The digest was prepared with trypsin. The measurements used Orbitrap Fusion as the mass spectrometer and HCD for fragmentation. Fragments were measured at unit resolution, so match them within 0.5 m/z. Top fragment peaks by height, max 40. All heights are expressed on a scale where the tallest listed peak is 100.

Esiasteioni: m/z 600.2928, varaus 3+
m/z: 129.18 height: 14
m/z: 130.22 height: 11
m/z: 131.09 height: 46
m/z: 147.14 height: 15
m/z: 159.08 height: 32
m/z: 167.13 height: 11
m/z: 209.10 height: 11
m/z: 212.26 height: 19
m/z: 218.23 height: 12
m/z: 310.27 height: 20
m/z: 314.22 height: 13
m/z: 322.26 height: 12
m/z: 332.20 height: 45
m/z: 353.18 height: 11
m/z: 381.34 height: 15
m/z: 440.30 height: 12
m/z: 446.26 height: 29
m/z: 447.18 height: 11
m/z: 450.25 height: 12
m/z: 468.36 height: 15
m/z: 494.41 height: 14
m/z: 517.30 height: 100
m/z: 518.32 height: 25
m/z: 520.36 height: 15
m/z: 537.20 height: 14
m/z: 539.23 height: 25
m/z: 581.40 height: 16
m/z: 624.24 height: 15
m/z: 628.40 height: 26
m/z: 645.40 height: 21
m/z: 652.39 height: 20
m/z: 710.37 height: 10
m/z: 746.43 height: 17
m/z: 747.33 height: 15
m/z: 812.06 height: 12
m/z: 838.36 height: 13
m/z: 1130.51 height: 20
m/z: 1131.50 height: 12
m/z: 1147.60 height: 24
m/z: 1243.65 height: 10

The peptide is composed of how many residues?
Its length is 19 residues.

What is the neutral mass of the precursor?
Take the m/z, subtract 1.00728, multiply what remains by 3, and you get 1797.857 Da.

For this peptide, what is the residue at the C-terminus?
K = lysine.

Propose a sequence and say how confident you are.
* ASATAHIGETNTQANGGAK [high]

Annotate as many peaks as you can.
{"517.30": "y_6", "131.09": "a_2", "332.20": "y_4", "159.08": "b_2", "446.26": "y_5", "628.40": "y_7-17", "518.32": "y_6 M+1", "539.23": "b_6", "1147.60": "y_12", "645.40": "y_7", "652.39": "b_7", "1130.51": "y_12-17", "746.43": "y_8", "147.14": "y_1", "129.18": "y_1-18", "838.36": "b_9", "314.22": "y_4-18", "812.06": "y_17-18^2", "218.23": "y_2", "1131.50": "y_12-17 M+1", "447.18": "y_5 M+1", "1243.65": "y_13-17"}

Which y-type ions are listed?
y1, y2, y4, y5, y6, y7, y8 and y12.